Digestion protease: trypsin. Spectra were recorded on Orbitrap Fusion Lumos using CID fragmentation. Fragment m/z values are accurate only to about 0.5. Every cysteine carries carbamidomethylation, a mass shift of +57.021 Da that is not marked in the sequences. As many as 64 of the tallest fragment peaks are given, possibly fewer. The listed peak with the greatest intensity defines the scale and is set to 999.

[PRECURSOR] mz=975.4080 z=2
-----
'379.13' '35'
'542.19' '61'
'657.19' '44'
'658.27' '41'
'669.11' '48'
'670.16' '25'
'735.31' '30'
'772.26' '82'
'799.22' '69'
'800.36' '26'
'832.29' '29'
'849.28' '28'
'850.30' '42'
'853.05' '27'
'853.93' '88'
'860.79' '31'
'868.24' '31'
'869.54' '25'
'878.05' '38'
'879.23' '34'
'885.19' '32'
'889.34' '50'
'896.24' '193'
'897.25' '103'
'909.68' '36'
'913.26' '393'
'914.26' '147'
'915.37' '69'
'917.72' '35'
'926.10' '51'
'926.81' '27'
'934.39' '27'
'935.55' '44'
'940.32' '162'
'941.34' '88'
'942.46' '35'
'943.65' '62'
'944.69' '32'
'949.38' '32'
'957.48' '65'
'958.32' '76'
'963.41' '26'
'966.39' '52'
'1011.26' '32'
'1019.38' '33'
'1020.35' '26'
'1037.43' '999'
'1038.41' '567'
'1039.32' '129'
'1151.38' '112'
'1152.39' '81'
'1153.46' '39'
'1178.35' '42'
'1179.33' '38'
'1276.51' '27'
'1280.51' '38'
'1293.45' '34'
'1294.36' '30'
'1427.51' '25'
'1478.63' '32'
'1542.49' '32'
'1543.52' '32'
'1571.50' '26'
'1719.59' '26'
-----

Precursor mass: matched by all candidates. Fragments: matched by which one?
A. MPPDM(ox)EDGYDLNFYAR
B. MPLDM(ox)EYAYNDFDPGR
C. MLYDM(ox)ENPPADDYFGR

C = MLYDM(ox)ENPPADDYFGR.

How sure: 0.99
Matched peaks: y(3) (379.13) | y(4) (542.19) | y(5) (657.19) | y(6) (772.26) | y(8) (940.32) | y(9) (1037.43) | y(10) (1151.38) | y(11) (1280.51) | y(12) (1427.51) | y(13) (1542.49) | b(5) (670.16) | b(6) (799.22) | b(7) (913.26) | b(10) (1178.35) | b(11) (1293.45) | b(13) (1571.50) | y(9)-H2O (1019.38) | b(7)-NH3 (896.24) | b(11)-NH3 (1276.51) | a(7) (885.19) | precursor-H2O^2 (966.39) | b(6) iso1 (800.36) | b(7)-NH3 iso1 (897.25) | b(7) iso1 (914.26) | y(8) iso1 (941.34) | y(9) iso1 (1038.41) | y(10) iso1 (1152.39) | b(10) iso1 (1179.33) | b(11) iso1 (1294.36)